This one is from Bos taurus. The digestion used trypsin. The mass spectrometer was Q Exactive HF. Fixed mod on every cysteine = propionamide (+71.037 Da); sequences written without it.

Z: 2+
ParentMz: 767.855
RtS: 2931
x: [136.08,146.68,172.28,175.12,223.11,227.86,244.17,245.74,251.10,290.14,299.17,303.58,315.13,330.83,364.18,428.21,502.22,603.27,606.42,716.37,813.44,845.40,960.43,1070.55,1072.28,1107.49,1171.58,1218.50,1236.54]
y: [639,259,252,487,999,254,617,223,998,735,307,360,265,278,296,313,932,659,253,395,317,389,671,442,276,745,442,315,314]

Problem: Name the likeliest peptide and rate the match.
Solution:
1. LGQEFDEITPDDR, 99%

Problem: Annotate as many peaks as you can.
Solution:
175.12  y(1) +R
290.14  y(2) +D
502.22  y(4) +PD
603.27  y(5) +T
845.40  y(7) +EI
960.43  y(8) +D
1107.49  y(9) +F
1236.54  y(10) +E
299.17  b(3) +LGQ
428.21  b(4) +E
315.13  int. GQE